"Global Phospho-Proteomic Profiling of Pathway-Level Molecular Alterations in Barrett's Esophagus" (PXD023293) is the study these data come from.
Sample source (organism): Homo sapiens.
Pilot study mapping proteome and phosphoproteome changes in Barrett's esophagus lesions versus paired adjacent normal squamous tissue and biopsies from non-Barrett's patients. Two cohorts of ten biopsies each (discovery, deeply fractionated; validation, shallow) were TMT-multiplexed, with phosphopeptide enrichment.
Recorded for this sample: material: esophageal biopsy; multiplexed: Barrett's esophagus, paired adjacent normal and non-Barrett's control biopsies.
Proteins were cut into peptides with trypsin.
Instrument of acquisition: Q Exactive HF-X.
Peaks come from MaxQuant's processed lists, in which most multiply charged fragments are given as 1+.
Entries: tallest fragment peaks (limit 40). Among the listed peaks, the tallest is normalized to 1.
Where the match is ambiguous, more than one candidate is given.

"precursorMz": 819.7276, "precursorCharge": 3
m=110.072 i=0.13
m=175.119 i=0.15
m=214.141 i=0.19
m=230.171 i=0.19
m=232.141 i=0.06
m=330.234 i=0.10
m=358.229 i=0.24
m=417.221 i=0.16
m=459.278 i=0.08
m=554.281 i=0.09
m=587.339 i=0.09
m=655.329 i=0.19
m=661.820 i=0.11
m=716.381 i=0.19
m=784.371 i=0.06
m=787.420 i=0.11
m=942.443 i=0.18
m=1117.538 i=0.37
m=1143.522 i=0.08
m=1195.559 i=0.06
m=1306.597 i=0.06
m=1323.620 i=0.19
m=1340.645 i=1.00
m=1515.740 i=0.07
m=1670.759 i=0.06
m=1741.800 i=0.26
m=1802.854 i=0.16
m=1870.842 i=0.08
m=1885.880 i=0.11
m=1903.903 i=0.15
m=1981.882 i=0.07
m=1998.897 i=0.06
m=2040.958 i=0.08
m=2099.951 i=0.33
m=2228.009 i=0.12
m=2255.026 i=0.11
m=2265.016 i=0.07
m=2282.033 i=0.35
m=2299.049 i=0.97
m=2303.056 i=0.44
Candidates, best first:
- (+229.16)-QTQEATNDQNRGTETHGQGR [firm, 99%]
Monoisotopic mass: 2456.1591 Da
Precursor mass error: +0.7 ppm
Backbone bonds with an ion: 13 of 19
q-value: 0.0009
Measured neutral mass: 2456.161 Da
Residues whose order the peaks leave open: T6-D8, Q9-R11, G12-T13, G17-Q18
Ion assignments: imm(H) at 110.07; y1 at 175.12; cleaved tag at 230.17; y2 at 232.14; a1 at 330.23; b1 at 358.23; y4 at 417.22; b2 at 459.28; y5 at 554.28; b3 at 587.34; y6 at 655.33; y12-H2O++ at 661.82; b4 at 716.38; y7 at 784.37; b5 at 787.42; y9 at 942.44; b8 at 1117.54; y11-NH3 at 1195.56; y12-NH3 at 1323.62; y12 at 1340.65; b11 at 1515.74; y15 at 1670.76; y16 at 1741.80; b14 at 1802.85; y17 at 1870.84; b15-H2O at 1885.88; b15 at 1903.90; y18-NH3 at 1981.88; y18 at 1998.90; b16 at 2040.96; y19 at 2099.95